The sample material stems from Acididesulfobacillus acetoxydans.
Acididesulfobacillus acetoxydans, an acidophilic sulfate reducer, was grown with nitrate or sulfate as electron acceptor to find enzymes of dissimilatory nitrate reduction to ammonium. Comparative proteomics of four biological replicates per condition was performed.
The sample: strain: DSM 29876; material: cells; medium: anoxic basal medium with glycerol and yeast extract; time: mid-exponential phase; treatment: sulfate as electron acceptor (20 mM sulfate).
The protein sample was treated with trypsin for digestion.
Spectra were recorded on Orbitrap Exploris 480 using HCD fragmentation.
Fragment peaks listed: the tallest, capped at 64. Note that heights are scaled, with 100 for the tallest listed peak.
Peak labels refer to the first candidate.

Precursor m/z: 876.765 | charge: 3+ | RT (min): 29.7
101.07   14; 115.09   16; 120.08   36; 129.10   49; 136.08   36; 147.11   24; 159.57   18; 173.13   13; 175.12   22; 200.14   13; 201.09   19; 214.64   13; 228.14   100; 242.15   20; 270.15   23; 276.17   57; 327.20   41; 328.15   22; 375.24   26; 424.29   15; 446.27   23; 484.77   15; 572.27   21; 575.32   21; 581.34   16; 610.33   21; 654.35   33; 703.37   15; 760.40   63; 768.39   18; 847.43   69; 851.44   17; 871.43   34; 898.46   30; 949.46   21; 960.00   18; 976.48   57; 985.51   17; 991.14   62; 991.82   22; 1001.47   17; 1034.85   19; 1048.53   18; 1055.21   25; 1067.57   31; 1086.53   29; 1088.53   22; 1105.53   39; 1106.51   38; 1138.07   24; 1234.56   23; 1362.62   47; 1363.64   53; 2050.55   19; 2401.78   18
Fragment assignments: 175.12 (y1+); 276.17 (y2+); 375.24 (y3+); 446.27 (y4+); 575.32 (y5+); 703.37 (y6+); 760.40 (y7+); 847.43 (y8+); 976.48 (y9+); 1105.53 (y10+); 1234.56 (y11+); 1362.62 (y13+); 228.14 (b2+); 327.20 (b3+); 654.35 (b6+); 898.46 (b8+); 1048.53 (b10-H2O+); 200.14 (a2+); 201.09 (int. AE); 328.15 (int. PET); 572.27 (int. PETPF); 101.07 (Imm-Q); 120.08 (Imm-F)
Proposed sequence: LNVPETPFPATVGAEEESGQEAVTR
Confidence in the match: 99%
Other possibilities: nothing close
Mods: none; Intensity explained: 51%; Bond coverage: 16 of 24; Precursor neutral mass: 2627.273 Da